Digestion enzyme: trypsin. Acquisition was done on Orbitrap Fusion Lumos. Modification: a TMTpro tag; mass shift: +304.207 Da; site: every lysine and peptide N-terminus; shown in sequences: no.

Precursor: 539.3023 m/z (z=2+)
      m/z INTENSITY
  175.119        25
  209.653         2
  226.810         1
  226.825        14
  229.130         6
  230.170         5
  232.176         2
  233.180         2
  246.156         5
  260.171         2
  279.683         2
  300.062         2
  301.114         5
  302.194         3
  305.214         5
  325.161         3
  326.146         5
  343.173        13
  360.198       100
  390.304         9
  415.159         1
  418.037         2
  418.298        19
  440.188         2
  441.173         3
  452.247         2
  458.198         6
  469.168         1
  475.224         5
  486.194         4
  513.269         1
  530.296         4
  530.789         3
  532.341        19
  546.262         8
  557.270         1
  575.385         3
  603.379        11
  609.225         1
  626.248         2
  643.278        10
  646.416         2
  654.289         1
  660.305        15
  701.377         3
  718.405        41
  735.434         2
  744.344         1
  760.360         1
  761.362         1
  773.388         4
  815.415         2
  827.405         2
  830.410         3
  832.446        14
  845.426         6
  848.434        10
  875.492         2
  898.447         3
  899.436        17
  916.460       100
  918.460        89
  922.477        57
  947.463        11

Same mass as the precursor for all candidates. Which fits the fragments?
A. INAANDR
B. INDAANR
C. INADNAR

INADNAR (C). How many b and y ions does each candidate match? 7 for A, 7 for B and 11 for C.

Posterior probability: 0.95
Matched peaks:
m/z 175.119: y(1)
m/z 229.130: y(2)-17
m/z 246.156: y(2)
m/z 301.114: NAD internal
m/z 305.214: whole tag
m/z 343.173: y(3)-17
m/z 360.198: y(3)
m/z 390.304: a(1)
m/z 415.159: NADN internal
m/z 418.298: b(1)
m/z 458.198: y(4)-17
m/z 475.224: y(4)
m/z 530.296: precursor-18(2+)
m/z 530.789: precursor-17(2+)
m/z 532.341: b(2)
m/z 546.262: y(5)
m/z 575.385: a(3)
m/z 603.379: b(3)
m/z 643.278: y(6)-17
m/z 660.305: y(6)
m/z 701.377: b(4)-17
m/z 718.405: b(4)
m/z 815.415: b(5)-17
m/z 832.446: b(5)